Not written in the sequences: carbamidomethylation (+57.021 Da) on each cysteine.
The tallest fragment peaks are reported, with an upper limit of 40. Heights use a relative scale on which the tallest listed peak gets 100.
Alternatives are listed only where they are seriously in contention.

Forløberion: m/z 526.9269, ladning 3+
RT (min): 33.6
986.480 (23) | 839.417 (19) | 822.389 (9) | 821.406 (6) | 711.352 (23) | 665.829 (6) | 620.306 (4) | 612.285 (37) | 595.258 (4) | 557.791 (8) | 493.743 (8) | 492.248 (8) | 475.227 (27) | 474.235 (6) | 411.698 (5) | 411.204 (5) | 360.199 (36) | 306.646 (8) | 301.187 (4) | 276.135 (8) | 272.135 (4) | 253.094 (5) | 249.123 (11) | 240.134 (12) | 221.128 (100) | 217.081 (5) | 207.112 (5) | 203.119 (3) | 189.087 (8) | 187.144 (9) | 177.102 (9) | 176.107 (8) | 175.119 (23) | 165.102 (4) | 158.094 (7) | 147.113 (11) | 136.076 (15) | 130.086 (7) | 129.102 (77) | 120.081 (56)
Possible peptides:
  TFSEKFQVHDANR | 0.99
Chemical formula: C69H103N21O22
Calculated monoisotopic mass: 1577.7587 Da
Intensity explained: 72%
Cleavages seen: 9 of 12
Measured neutral mass: 1577.759 Da
Peak assignments:
ion	m/z
y1	175.119
y3	360.199
y4	475.227
y5	612.285
y5(2+)	306.646
y6	711.352
y7	839.417
y8	986.480
y8(2+)	493.743
y9(2+)	557.791
y11(2+)	665.829
b2	249.123
y1-17	158.094
y2-17	272.135
y5-17	595.258
y7-18	821.406
y7-17	822.389
y7-18(2+)	411.204
y7-17(2+)	411.698
a2	221.128
internal-SE-28	189.087
internal-SE	217.081
internal-HD	253.094
internal-FQ	276.135
internal-FSEK	492.248
imm F	120.081

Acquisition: Proteins were proteolysed with trypsin. The instrument in this experiment was Q Exactive.